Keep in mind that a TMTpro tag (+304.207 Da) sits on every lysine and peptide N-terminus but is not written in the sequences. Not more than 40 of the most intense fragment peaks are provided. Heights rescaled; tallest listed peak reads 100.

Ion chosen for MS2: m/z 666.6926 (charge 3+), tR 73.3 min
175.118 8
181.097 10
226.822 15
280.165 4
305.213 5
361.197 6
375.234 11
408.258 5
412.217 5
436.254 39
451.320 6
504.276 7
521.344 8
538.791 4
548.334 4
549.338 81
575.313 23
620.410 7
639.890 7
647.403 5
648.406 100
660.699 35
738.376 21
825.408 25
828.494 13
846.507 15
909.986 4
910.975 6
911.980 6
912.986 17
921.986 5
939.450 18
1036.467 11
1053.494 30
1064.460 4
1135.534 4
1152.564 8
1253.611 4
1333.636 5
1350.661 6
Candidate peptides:
#1 MIVPTVNNSYAESLR: almost certain
Elemental formula: C81[13C]7H145N21[15N]2O27S
Calculated mass: 1997.0577 Da
Precursor mass error: -0.8 ppm
Explained intensity: 77%
Cleavages seen: 13 of 14
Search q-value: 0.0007
Protein match: Enolase (eno, Q6MPQ2)
Taxon: Bdellovibrio bacteriovorus
Termini: one end was not made by the enzyme
Stretches of unproven order: S13-L14
Identified fragments:
ion	m/z
y1	175.118
y3	375.234
y4	504.276
y5	575.313
y6	738.376
y7	825.408
y8	939.450
y9	1053.494
y10	1152.564
y11	1253.611
y12	1350.661
b1	436.254
b2	549.338
b3	648.406
b5	846.507
y9-NH3	1036.467
y10-NH3	1135.534
y12-NH3	1333.636
b5-H2O	828.494
a1	408.258
a2	521.344
a3	620.410
int. PTVN	412.217
whole tag	305.213

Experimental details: Proteolysis: trypsin. MS used: Orbitrap Fusion Lumos.